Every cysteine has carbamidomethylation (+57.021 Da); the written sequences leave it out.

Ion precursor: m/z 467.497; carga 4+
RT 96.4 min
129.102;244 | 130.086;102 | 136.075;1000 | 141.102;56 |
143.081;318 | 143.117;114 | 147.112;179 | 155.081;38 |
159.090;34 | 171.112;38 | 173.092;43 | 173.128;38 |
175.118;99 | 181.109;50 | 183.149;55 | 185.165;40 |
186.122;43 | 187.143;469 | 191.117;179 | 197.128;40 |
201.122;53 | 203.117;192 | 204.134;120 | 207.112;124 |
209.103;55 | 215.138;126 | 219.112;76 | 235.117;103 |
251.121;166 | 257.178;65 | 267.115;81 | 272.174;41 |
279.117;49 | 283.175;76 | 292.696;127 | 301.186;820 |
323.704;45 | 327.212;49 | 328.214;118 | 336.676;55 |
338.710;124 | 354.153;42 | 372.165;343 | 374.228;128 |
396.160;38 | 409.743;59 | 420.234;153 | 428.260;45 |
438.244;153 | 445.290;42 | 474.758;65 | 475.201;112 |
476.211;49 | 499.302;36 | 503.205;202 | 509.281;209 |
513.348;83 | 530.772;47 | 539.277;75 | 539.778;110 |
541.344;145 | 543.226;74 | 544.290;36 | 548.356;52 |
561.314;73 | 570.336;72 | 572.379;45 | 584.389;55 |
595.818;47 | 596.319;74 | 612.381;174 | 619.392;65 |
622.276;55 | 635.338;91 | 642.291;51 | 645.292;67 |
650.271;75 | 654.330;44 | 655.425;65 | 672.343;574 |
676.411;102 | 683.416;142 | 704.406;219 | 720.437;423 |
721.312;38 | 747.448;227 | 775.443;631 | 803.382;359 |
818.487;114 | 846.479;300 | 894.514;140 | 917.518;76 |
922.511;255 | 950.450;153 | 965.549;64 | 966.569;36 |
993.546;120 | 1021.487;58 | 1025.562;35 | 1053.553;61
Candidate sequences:
* AAGLRTLYAFMYAHPGK (confidence 99%)
Intensity explained: 45%
Bond coverage: 12 of 16
Precursor neutral mass: 1865.959 Da
Residues whose order the peaks leave open: G3-T6
Fragment matches: y1-H2O = 129.102 | y1-NH3 = 130.086 | imm Y = 136.075 | b2 = 143.081 | y1 = 147.112 | y2-H2O = 186.122 | y2 = 204.134 | y3-H2O = 283.175 | y3 = 301.186 | int. GLR = 327.212 | y6 2+ = 336.676 | int. YAH = 372.165 | y4-H2O = 420.234 | int. GLRT = 428.260 | y4 = 438.244 | int. MYAH = 503.205 | y5 = 509.281 | b6 = 570.336 | a7 = 655.425 | y6 = 672.343 | b7 = 683.416 | y7 = 803.382 | a8 = 818.487 | b8 = 846.479 | b9 = 917.518 | y8 = 950.450 | y9 = 1021.487

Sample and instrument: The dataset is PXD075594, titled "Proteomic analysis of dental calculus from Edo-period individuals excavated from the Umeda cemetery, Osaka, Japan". Palaeoproteomic analysis of dental calculus from premodern commoners buried in an urban cemetery, used to identify dietary proteins and assess the accessibility of food items. Calculus from each individual was extracted separately, and EDTA and pellet fractions were analysed by LC-MS/MS alongside bone collagen stable isotope analysis. Calculus (<10 mg) decalcified with EDTA (Tryps-IN protocol); EDTA supernatant and washed pellet fractions digested with trypsin and Lys-C, C18 StageTip cleanup; LC-MS/MS on Orbitrap Q Exactive Plus. Experimental condition: organism: Homo sapiens; material: dental calculus (archaeological). The peptides come from proteins digested with trypsin. Spectra from Q Exactive Plus, fragmentation method HCD.